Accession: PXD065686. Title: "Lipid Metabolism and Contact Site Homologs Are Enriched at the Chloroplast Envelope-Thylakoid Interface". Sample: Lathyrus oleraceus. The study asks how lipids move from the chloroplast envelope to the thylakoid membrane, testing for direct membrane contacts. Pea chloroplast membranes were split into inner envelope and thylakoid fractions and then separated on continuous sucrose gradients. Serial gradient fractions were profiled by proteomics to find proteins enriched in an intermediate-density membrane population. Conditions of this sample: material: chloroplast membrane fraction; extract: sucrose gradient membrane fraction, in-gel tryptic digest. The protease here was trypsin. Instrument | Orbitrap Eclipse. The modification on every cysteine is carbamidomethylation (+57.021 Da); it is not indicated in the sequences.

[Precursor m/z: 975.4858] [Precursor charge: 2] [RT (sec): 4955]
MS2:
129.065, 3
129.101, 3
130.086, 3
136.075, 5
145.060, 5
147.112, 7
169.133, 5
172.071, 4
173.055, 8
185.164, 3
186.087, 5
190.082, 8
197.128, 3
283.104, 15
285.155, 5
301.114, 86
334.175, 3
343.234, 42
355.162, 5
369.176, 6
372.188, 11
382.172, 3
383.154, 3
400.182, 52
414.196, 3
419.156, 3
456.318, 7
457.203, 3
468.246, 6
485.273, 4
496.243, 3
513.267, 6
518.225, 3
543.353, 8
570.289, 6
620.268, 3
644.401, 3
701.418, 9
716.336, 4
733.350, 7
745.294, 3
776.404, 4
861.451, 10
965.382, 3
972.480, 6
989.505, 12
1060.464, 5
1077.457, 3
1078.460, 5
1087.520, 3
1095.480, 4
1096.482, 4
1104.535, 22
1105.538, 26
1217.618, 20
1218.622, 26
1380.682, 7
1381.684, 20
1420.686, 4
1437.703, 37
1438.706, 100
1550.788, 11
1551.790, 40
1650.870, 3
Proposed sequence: DGQVIGYLDQCGTSLPVK
Certainty: 0.99
PTMs: only the fixed ones | Chemical formula: C84H136N22O29S | Share of listed intensity explained: 67% | Backbone bonds with an ion: 15 of 17 | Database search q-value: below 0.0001
Explained peaks: b3 = 301.114, b4 = 400.182, y3 = 343.234, y13 = 1437.703, y10+i = 1105.538, y11+i = 1218.622, y10 = 1104.535, y11 = 1217.618, b3-H2O = 283.104, y9 = 989.505, a4 = 372.188, y14 = 1550.788, y8 = 861.451, y7 = 701.418, b2 = 173.055, y5 = 543.353, b7 = 733.350, y12 = 1380.682, y1 = 147.112, y4 = 456.318, b6 = 570.289, y9-NH3 = 972.480, b5 = 513.267, int(GQ) = 186.087, imm. Y = 136.075, a2 = 145.060, int(PV-CO) = 169.133, int(GQV) = 285.155, y13-NH3 = 1420.686, a5 = 485.273, int(IGY) = 334.175, b4-H2O = 382.172, int(PV) = 197.128, y1-H2O = 129.101, b4-NH3 = 383.154, y1-NH3 = 130.086, b5-NH3 = 496.243, y6 = 644.401